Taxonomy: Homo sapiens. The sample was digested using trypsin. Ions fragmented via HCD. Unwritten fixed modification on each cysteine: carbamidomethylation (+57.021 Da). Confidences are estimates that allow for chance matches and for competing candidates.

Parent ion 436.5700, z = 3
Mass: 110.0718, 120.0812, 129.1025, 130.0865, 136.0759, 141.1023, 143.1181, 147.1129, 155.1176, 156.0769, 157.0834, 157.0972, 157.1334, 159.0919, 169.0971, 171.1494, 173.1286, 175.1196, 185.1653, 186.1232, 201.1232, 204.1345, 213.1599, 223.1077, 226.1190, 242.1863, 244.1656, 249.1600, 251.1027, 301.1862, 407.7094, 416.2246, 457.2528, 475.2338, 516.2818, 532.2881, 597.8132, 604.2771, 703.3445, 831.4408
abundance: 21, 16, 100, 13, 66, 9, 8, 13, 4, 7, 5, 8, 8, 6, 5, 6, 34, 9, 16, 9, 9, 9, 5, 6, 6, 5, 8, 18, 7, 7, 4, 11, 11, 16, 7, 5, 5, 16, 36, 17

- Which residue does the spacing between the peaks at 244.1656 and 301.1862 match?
  The residue matching the gap of 57.0206 is glycine (G), residue mass 57.0215.

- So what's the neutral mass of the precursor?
  It is 1306.688 Da, since (m/z − 1.00728) × 3 gives that value.

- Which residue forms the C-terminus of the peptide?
  Lysine (K).

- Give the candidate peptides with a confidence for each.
  IYSLKIECGPK (0.90)

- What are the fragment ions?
  y1-H2O = 129.1025, y1-NH3 = 130.0865, Y immonium = 136.0759, y1 = 147.1129, y2 = 244.1656, a2 = 249.1600, y3 = 301.1862, y7-NH3++ = 407.7094, y7++ = 416.2246, y9++ = 516.2818, y10++ = 597.8132, y6 = 703.3445, y7 = 831.4408

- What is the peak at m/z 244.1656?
  The signal at m/z 244.1656 is annotated y2: the last 2 residues (PK), charge 1+.

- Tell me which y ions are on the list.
  y1, y2, y3, y6, y7, y9 and y10.

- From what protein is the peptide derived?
  Ubiquitin-conjugating enzyme E2 variant 1 (UBE2V1, Q13404), residues 64 to 74.